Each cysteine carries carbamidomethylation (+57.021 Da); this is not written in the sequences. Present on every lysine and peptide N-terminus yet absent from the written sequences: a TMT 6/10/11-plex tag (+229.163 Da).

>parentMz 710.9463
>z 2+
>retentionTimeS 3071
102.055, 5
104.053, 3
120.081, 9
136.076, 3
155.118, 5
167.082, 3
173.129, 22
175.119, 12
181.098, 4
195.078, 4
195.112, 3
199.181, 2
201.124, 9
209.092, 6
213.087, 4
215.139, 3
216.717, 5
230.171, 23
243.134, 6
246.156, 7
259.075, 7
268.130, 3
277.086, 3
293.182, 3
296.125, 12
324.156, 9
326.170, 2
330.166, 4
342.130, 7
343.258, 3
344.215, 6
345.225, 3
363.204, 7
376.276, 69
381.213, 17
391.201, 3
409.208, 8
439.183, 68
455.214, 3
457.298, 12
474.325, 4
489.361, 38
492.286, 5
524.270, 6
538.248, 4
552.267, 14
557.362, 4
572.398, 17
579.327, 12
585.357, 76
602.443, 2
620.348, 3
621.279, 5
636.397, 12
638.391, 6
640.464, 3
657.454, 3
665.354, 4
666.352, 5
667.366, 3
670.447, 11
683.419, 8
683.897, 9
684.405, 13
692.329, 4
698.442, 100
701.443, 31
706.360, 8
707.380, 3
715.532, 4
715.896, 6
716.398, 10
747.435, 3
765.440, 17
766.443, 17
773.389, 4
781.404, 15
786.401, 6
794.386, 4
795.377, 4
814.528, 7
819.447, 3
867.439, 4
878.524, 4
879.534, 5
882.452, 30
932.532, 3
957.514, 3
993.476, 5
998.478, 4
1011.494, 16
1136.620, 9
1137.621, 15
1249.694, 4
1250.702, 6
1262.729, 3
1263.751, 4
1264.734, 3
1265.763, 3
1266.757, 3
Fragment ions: 376.28 y1 | 489.36 y2 | 602.44 y3 | 715.53 y4 | 706.36 b4 | 819.45 b5 | 932.53 b6 | 120.08 immonium F | 230.17 cleaved tag
Candidates:
1. DFVDLIIK [very likely, 90%]
Elemental formula: C62[13C]8H115N11[15N]2O17 | Error: +2.6 ppm | Share of listed intensity explained: 16% | Bonds covered: 4 of 7 | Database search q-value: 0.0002 | Species: Rattus norvegicus | Measured neutral mass: 1419.878 Da
Probably co-isolated: NLQIPPEDLIEM[+15.9949]LK, charge 3, m/z 709.74; its peaks: 457.30 b2 | 585.36 b3 | 636.40 y3 | 698.44 b4 | 765.44 y4 | 878.52 y5 | 1136.62 b8 | 1249.69 b9

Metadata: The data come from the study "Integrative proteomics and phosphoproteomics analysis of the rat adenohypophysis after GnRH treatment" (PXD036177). The analysed material came from Rattus norvegicus. Experimental condition: material: adenohypophysis; multiplexed conditions: negative control and GnRH (gonadorelin) treated. The digest was prepared with trypsin. Instrument used: Q Exactive HF. Fragmentation used: HCD.